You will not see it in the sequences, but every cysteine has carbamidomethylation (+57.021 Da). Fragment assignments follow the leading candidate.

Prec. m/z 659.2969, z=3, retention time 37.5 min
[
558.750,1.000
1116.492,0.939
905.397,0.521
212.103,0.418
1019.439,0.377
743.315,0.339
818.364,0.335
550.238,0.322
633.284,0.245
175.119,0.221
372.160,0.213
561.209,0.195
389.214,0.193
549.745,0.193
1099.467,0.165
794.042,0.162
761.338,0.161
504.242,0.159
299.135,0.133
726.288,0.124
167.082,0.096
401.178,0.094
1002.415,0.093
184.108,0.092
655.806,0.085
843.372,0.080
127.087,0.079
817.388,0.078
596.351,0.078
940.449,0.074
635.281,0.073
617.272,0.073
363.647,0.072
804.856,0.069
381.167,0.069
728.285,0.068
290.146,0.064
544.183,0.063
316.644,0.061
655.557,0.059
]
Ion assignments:
558.75,y(10)++
1116.49,y(10)+
905.40,y(8)+
212.10,internal PN
1019.44,y(9)+
743.32,b(6)-H2O+
818.36,y(7)+
550.24,y(10)-NH3++
633.28,y(5)+
175.12,y(1)+
372.16,b(6)-H2O++
561.21,b(4)+
389.21,y(3)+
549.75,y(10)-H2O++
1099.47,y(10)-NH3+
504.24,y(4)+
299.14,internal PNS
401.18,b(3)+
1002.42,y(9)-NH3+
184.11,internal PN-CO
843.37,b(7)-NH3+
381.17,b(6)++
290.15,y(2)+
544.18,b(4)-NH3+
Top hit: K[Carbamyl]DNCVTVPNSGQEDVDR, 45%; else [Carbamyl]-KDNCVTVPNSGQEDVDR, 45%
Source protein: Cartilage oligomeric matrix protein (COMP, P49747) | Residues: 289-305 | Precursor neutral mass: 1974.869 Da

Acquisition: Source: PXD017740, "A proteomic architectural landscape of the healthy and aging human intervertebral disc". Source species: Homo sapiens. Conditions of this sample: material: intervertebral disc; extract: 4M guanidine hydrochloride extract, tryptic peptides; fraction: high pH reversed-phase fraction 2. For digestion, trypsin was used. Instrument used: Orbitrap Fusion Lumos. Fragmentation used: HCD.